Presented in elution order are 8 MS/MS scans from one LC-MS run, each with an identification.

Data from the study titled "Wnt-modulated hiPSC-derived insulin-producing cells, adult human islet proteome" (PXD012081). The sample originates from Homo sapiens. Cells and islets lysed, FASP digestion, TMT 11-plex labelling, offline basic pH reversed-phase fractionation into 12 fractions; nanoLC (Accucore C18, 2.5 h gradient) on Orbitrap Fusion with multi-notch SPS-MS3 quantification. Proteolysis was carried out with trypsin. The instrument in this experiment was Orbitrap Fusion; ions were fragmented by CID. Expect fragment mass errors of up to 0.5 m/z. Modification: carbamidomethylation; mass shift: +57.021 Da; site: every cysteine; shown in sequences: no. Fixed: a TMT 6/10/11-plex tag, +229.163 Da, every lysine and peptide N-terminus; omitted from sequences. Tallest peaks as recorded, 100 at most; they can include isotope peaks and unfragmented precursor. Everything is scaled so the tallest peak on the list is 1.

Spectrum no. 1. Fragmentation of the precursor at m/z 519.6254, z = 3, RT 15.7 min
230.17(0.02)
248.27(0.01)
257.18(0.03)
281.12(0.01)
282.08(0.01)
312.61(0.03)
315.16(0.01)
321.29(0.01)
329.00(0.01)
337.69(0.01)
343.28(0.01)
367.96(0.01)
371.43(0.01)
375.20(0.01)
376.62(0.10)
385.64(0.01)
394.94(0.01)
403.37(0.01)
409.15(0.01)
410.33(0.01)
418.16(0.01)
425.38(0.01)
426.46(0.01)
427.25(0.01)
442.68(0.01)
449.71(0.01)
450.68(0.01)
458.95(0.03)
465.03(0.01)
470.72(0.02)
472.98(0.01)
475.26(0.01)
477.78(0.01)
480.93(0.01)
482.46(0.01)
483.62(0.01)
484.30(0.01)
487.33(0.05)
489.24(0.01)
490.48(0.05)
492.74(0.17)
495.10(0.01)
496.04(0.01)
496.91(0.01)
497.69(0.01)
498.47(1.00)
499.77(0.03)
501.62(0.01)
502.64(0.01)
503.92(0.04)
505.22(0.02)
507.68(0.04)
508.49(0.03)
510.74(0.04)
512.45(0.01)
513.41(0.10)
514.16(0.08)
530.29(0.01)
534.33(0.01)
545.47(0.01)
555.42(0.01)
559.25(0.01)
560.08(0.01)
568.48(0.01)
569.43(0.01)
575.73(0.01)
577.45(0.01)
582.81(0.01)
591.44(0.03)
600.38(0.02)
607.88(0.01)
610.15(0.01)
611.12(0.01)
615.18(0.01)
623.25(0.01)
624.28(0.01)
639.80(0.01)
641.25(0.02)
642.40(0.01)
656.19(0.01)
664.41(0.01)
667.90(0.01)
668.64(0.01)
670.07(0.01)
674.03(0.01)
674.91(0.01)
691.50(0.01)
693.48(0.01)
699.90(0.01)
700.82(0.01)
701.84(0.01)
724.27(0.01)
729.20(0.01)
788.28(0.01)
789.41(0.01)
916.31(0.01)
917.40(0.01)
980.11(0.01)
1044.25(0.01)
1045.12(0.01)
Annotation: 458.95 b6^2, 490.48 b2, 513.41 y2, 591.44 b8^2
Putative peptide: LM(ox)PSNQQHK
P(correct): 0.99
Modified residues: oxidation on M2 | Bond coverage: 4 of 8 | Stretches of unproven order: L1-M2, P3-Q6

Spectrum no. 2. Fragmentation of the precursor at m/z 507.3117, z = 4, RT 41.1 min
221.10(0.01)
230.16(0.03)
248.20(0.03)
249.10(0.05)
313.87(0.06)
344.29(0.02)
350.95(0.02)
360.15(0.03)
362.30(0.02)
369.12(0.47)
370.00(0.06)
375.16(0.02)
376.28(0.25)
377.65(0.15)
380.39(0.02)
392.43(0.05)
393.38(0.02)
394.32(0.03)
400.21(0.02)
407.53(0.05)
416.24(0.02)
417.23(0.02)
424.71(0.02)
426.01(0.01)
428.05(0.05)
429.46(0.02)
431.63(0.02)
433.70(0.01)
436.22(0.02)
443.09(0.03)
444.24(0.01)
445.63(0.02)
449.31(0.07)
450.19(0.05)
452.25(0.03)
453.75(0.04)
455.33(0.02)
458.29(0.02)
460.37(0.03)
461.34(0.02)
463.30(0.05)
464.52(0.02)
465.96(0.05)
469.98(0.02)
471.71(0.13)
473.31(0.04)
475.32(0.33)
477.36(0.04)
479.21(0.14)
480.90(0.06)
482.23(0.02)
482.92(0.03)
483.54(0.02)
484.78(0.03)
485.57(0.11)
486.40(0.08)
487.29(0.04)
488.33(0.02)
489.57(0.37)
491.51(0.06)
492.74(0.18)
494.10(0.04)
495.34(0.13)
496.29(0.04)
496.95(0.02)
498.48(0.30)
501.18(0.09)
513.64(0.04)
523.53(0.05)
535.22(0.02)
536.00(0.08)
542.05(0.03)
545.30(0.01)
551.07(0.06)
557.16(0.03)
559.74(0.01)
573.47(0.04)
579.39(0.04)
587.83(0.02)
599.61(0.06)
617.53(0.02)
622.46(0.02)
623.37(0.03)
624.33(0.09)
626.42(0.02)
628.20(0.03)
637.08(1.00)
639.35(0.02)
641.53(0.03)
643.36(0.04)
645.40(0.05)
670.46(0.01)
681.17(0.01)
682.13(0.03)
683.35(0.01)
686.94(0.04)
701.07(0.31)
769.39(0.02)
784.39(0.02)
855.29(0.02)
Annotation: 376.28 y1, 377.65 y4^2, 471.71 b4^2, 479.21 y6^2, 489.57 y2, 536.00 b5^2, 626.42 y3, 637.08 b7^2, 701.07 b8^2
Putative peptide: KLIQESDQHLK
P(correct): 0.99
Modified residues: only the fixed ones | Bond coverage: 6 of 10 | Stretches of unproven order: K1-Q4, S6-D7

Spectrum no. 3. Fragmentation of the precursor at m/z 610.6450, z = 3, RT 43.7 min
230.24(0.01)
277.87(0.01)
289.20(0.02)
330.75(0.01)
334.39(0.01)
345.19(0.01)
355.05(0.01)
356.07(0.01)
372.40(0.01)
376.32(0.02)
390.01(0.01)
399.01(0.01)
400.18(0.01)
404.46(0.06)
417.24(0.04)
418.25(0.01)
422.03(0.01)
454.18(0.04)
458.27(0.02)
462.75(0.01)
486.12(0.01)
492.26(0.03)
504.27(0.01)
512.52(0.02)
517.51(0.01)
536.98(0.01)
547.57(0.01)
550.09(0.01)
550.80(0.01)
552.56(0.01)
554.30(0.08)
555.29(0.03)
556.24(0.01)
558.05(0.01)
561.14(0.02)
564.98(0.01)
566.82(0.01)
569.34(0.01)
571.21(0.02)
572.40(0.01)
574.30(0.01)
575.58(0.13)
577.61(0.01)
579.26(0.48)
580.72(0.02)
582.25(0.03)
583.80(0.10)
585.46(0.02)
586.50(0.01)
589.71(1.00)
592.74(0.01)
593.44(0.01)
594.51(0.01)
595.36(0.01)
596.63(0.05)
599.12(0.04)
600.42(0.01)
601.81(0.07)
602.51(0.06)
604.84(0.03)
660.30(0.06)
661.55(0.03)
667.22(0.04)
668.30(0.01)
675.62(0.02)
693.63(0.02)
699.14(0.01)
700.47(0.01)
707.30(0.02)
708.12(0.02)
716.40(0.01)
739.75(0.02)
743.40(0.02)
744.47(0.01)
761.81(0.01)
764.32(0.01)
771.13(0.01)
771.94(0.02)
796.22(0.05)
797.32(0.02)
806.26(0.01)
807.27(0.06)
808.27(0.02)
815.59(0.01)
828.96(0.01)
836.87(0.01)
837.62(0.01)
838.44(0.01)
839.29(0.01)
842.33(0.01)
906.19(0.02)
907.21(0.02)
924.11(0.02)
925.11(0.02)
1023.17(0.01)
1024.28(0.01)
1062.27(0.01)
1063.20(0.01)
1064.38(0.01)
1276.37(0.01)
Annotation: 289.20 y3, 417.24 y4, 418.25 y4 M+1, 492.26 b2, 512.52 y9^2, 554.30 y5, 555.29 y5 M+1, 582.25 b8^2, 604.84 p-18^3, 660.30 b4, 667.22 y6, 668.30 y6 M+1, 707.30 b10^2, 743.40 y13^2, 796.22 y7, 797.32 y7 M+1, 807.27 b5, 808.27 b5 M+1
Putative peptide: DFPAM(ox)VQELHQGGR
P(correct): 0.99
Modified residues: oxidation on M5 | Bond coverage: 9 of 13 | Stretches of unproven order: P3-A4, V6-Q7, G12-R14

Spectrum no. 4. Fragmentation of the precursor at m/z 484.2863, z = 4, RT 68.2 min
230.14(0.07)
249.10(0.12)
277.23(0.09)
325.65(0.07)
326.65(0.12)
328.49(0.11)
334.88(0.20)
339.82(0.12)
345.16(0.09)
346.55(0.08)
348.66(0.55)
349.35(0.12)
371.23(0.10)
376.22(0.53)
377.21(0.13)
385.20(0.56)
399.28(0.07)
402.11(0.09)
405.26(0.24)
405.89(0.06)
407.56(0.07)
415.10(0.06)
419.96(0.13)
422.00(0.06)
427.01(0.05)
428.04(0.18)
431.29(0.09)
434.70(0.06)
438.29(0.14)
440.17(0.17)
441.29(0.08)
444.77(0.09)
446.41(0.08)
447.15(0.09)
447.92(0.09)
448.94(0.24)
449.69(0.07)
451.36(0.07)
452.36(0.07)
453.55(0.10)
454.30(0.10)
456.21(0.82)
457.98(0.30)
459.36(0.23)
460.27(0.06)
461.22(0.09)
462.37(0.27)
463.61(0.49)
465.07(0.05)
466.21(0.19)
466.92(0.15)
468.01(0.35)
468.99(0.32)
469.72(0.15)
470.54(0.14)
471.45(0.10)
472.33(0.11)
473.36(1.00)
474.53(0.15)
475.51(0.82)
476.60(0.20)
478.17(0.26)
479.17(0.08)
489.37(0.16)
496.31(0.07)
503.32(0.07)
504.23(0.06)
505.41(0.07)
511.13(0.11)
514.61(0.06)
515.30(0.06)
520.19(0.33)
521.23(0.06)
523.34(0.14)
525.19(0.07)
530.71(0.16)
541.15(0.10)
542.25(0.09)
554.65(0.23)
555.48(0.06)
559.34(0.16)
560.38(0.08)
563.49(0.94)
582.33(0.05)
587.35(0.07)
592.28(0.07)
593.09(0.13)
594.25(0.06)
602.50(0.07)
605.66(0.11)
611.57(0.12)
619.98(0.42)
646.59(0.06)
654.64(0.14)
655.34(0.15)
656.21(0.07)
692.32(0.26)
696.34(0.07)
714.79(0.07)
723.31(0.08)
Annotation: 345.16 b1, 348.66 b4^2, 376.22 y1, 377.21 y1 M+1, 448.94 b6^2, 463.61 y6^2, 489.37 y2, 520.19 y7^2, 559.34 b3, 560.38 b3 M+1, 563.49 y8^2, 619.98 y9^2, 696.34 b4
Putative peptide: DLTHLSLANNHIK
P(correct): 0.99
Modified residues: only the fixed ones | Bond coverage: 8 of 12 | Stretches of unproven order: L2-T3, A8-H11

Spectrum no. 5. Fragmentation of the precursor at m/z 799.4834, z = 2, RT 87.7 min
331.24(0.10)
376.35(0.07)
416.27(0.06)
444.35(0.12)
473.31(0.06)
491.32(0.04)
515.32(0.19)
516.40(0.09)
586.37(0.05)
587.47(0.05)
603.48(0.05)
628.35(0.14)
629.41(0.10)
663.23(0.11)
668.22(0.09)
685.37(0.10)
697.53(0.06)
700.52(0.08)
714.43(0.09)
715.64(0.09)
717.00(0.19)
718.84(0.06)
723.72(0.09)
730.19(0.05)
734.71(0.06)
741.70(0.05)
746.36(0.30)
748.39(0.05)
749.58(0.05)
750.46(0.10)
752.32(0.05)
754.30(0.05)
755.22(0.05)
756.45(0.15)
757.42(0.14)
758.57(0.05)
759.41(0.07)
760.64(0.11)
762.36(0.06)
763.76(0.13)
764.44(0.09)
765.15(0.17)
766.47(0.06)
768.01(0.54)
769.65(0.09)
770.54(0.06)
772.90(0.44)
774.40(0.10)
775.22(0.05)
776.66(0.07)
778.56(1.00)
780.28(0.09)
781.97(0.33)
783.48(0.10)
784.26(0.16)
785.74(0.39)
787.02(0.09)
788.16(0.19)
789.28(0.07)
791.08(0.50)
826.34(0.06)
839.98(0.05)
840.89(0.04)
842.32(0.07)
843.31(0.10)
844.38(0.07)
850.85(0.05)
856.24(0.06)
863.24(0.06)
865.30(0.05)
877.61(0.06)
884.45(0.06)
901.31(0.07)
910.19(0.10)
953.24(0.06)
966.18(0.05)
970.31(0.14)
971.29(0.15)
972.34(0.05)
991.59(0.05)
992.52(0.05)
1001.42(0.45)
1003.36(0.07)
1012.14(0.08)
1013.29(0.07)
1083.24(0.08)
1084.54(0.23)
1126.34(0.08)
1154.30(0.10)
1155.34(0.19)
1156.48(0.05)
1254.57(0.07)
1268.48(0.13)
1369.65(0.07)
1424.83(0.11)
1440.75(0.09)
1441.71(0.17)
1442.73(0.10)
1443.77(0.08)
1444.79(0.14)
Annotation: 331.24 b1, 416.27 a2, 444.35 b2, 473.31 y4, 515.32 b3, 586.37 y5, 628.35 b4, 714.43 y6, 756.45 b5, 884.45 b6
Putative peptide: TLALQQQLQAVR
P(correct): 0.90
Modified residues: only the fixed ones | Bond coverage: 8 of 11 | Stretches of unproven order: Q9-R12

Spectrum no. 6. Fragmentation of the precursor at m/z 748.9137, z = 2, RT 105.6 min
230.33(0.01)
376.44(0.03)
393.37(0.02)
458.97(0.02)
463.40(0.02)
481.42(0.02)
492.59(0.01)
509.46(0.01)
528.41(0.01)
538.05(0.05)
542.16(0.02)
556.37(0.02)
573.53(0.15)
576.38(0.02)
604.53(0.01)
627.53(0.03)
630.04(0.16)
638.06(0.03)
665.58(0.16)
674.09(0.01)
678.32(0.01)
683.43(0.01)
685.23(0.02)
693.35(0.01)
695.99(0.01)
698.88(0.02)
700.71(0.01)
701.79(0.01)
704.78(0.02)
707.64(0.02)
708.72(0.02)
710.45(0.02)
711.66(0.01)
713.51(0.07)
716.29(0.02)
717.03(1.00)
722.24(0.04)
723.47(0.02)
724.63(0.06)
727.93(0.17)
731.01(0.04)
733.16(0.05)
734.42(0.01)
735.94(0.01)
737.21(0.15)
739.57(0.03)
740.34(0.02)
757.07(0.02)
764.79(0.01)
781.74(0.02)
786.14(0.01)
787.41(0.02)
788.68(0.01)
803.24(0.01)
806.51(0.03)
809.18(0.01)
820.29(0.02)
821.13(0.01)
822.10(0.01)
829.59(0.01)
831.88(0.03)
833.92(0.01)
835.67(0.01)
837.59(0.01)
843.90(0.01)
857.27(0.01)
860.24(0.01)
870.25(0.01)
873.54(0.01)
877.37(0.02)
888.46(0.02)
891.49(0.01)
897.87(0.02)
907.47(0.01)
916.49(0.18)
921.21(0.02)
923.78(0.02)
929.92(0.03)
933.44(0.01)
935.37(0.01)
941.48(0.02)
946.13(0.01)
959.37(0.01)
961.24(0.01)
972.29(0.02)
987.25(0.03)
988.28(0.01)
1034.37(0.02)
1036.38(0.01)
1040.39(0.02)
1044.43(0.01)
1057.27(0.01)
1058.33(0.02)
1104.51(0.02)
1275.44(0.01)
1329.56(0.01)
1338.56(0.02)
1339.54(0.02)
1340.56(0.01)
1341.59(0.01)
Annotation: 376.44 y1, 393.37 b1, 463.40 y2, 556.37 b2, 627.53 b3, 941.48 y6
Putative peptide: YYAM(ox)FLSK
P(correct): 0.90
Modified residues: oxidation on M4 | Bond coverage: 5 of 7 | Stretches of unproven order: M4-L6

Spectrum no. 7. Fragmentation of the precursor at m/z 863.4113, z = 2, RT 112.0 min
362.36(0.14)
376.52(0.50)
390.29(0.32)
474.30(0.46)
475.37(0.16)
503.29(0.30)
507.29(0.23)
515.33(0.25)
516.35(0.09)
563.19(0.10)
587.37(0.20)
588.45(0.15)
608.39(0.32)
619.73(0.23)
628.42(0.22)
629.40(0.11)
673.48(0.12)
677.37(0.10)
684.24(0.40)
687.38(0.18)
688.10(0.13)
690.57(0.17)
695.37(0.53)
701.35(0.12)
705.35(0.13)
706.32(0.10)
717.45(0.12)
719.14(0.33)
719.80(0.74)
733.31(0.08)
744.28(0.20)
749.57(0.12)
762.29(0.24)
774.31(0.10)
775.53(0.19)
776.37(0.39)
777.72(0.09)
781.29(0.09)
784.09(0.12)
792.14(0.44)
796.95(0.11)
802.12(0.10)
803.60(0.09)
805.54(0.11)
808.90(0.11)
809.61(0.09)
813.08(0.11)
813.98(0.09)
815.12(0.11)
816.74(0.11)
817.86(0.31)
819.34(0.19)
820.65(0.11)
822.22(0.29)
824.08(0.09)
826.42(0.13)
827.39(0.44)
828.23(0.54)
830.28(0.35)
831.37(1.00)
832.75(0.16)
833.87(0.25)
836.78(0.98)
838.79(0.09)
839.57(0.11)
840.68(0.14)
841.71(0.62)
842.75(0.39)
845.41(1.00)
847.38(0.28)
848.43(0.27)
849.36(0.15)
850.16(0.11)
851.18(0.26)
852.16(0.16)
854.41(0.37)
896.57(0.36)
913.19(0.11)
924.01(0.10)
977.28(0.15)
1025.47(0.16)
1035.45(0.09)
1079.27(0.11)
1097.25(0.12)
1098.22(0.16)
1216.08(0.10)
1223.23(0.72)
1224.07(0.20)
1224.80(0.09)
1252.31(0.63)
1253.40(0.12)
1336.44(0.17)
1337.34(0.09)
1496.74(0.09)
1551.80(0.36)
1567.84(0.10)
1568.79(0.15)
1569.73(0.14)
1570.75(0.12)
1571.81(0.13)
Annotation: 362.36 a1, 390.29 b1, 474.30 y4, 503.29 b2, 673.48 a4, 701.35 b4, 830.28 b5, 854.41 p-18^2, 896.57 y7, 1025.47 y8, 1223.23 y10, 1224.07 y10 M+1, 1336.44 y11, 1337.34 y11 M+1, 1551.80 b11
Putative peptide: CLPTEFCDALDR
P(correct): 0.99
Modified residues: only the fixed ones | Bond coverage: 6 of 11 | Stretches of unproven order: P3-T4, F6-D8, A9-D11

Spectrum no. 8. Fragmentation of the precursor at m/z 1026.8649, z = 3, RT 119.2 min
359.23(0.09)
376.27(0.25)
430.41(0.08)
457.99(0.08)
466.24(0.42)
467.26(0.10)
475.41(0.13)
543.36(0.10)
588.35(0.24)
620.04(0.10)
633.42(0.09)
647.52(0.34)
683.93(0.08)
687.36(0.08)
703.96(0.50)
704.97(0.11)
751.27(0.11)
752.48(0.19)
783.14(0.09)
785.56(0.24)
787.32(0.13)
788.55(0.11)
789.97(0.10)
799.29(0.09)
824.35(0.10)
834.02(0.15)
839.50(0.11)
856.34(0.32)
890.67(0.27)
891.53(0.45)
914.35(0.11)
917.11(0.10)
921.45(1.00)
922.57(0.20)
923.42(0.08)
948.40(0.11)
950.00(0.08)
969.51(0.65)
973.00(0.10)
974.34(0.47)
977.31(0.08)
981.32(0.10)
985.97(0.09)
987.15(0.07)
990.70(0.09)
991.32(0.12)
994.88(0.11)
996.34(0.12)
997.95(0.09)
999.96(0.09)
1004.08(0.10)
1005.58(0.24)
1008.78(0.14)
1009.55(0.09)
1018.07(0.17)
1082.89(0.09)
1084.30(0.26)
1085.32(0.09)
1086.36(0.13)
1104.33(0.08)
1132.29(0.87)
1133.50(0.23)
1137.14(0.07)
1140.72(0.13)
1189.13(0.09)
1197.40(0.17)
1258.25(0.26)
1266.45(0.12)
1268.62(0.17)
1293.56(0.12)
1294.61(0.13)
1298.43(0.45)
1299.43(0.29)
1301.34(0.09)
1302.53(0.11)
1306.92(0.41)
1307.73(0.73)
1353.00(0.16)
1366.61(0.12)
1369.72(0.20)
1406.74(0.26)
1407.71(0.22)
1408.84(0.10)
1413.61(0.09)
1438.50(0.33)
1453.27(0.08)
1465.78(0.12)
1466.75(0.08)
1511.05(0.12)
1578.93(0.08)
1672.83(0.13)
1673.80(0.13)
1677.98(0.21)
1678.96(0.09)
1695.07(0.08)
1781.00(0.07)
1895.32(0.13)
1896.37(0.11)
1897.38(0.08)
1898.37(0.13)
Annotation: 457.99 y8^2, 466.24 y4, 467.26 y4 M+1, 647.52 b7^2, 703.96 b8^2, 752.48 b9^2, 799.29 y7, 834.02 b10^2, 914.35 y8, 1082.89 b15^2, 1132.29 y20^2, 1140.72 b16^2, 1197.40 y21^2, 1293.56 b7, 1298.43 y12 or b19-18^2, 1306.92 b19^2, 1406.74 b8, 1407.71 b8 M+1, 1672.83 y15, 1673.80 y15 M+1, 1781.00 b11
Putative peptide: VKEEGYELPYNPATDDYAVPPPR
P(correct): 0.90
Modified residues: only the fixed ones | Bond coverage: 10 of 22 | Stretches of unproven order: V1-K2, E4-E7, P12-D15, Y17-V19, P20-R23